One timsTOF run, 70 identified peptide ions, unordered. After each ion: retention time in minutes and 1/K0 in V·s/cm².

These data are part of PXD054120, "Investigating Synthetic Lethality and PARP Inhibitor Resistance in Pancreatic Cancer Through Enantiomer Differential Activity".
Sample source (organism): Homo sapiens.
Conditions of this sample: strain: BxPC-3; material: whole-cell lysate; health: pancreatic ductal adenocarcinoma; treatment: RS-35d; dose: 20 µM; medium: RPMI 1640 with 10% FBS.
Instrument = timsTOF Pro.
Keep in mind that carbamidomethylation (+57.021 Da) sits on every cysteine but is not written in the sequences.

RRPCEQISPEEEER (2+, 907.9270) RT 14.4 min; 1/K0 = 1.053
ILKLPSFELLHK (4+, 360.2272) RT 39.0 min; 1/K0 = 0.746
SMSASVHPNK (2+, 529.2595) RT 7.8 min; 1/K0 = 0.872
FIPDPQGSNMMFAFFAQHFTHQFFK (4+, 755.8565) RT 58.1 min; 1/K0 = 0.935
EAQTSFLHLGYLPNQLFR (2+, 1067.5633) RT 49.0 min; 1/K0 = 1.232
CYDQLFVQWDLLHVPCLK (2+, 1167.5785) RT 54.7 min; 1/K0 = 1.316
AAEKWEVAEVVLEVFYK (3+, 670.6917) RT 57.4 min; 1/K0 = 0.959
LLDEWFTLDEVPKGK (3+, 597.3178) RT 45.4 min; 1/K0 = 0.876
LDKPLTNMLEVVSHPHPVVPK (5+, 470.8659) RT 37.9 min; 1/K0 = 0.814
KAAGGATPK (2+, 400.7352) RT 4.0 min; 1/K0 = 0.759
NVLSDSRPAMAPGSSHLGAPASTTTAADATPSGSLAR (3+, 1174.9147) RT 30.4 min; 1/K0 = 1.101
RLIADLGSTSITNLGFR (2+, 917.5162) RT 42.3 min; 1/K0 = 1.163
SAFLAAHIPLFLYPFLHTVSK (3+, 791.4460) RT 56.7 min; 1/K0 = 1.055
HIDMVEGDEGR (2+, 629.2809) RT 17.6 min; 1/K0 = 0.929
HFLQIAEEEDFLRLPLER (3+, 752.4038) RT 48.6 min; 1/K0 = 1.016
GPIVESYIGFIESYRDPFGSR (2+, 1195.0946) RT 53.4 min; 1/K0 = 1.334
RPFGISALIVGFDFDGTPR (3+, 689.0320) RT 58.7 min; 1/K0 = 0.875
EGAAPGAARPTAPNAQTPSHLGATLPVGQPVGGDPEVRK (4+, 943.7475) RT 29.4 min; 1/K0 = 1.126
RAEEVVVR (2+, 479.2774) RT 12.6 min; 1/K0 = 0.837
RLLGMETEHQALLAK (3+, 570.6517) RT 26.6 min; 1/K0 = 0.884
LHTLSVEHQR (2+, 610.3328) RT 13.2 min; 1/K0 = 0.952
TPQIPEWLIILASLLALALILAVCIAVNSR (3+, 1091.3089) RT 59.3 min; 1/K0 = 1.345
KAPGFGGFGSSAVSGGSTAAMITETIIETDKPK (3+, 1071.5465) RT 46.2 min; 1/K0 = 1.252
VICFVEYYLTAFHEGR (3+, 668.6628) RT 52.0 min; 1/K0 = 0.931
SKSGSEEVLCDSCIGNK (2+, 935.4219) RT 21.2 min; 1/K0 = 1.109
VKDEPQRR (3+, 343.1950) RT 3.8 min; 1/K0 = 0.698
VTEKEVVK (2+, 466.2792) RT 7.7 min; 1/K0 = 0.829
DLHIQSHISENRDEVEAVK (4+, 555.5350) RT 23.8 min; 1/K0 = 0.879
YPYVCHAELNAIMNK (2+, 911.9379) RT 33.3 min; 1/K0 = 1.137
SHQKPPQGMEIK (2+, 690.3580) RT 12.9 min; 1/K0 = 0.958
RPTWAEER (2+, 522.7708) RT 14.1 min; 1/K0 = 0.856
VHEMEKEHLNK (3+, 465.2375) RT 10.4 min; 1/K0 = 0.765
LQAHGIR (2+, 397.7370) RT 7.8 min; 1/K0 = 0.793
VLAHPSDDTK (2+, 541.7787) RT 10.4 min; 1/K0 = 0.878
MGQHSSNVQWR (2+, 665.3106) RT 15.0 min; 1/K0 = 0.955
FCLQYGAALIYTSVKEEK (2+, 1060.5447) RT 44.2 min; 1/K0 = 1.336
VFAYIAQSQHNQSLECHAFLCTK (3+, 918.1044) RT 33.4 min; 1/K0 = 1.074
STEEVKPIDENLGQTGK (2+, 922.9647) RT 23.0 min; 1/K0 = 1.115
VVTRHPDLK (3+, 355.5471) RT 7.7 min; 1/K0 = 0.721
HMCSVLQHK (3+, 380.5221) RT 11.2 min; 1/K0 = 0.726
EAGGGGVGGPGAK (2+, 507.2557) RT 7.8 min; 1/K0 = 0.823
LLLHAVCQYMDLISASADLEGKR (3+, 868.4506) RT 50.5 min; 1/K0 = 1.123
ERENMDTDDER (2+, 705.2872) RT 7.8 min; 1/K0 = 0.968
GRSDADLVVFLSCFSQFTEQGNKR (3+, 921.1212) RT 51.4 min; 1/K0 = 1.131
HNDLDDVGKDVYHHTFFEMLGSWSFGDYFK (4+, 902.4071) RT 58.7 min; 1/K0 = 0.944
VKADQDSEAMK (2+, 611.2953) RT 7.6 min; 1/K0 = 0.941
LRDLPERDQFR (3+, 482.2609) RT 19.8 min; 1/K0 = 0.816
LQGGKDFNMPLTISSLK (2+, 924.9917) RT 38.9 min; 1/K0 = 1.144
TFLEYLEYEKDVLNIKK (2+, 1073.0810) RT 45.7 min; 1/K0 = 1.283
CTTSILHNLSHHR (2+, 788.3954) RT 16.5 min; 1/K0 = 1.080
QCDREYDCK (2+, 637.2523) RT 10.3 min; 1/K0 = 0.912
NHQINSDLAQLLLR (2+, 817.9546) RT 41.0 min; 1/K0 = 1.123
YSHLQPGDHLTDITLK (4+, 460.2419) RT 28.8 min; 1/K0 = 0.834
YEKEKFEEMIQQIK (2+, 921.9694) RT 32.4 min; 1/K0 = 1.155
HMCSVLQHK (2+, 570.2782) RT 11.2 min; 1/K0 = 0.895
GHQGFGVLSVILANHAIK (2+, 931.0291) RT 42.2 min; 1/K0 = 1.249
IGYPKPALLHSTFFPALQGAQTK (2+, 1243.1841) RT 40.8 min; 1/K0 = 1.308
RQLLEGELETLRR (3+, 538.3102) RT 28.7 min; 1/K0 = 0.846
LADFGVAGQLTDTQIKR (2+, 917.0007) RT 34.5 min; 1/K0 = 1.234
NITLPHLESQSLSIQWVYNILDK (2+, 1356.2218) RT 58.6 min; 1/K0 = 1.402
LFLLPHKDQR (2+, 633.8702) RT 23.1 min; 1/K0 = 0.991
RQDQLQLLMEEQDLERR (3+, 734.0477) RT 34.0 min; 1/K0 = 0.964
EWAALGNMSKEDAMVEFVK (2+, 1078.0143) RT 43.9 min; 1/K0 = 1.304
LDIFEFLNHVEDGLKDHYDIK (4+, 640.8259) RT 56.8 min; 1/K0 = 0.887
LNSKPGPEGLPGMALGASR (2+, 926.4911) RT 31.2 min; 1/K0 = 1.140
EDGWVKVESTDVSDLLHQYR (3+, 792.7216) RT 43.8 min; 1/K0 = 1.026
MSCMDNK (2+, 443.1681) RT 7.8 min; 1/K0 = 0.780
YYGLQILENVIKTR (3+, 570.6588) RT 42.3 min; 1/K0 = 0.866
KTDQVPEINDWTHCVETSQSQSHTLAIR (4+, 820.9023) RT 34.2 min; 1/K0 = 1.034
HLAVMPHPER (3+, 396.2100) RT 16.0 min; 1/K0 = 0.760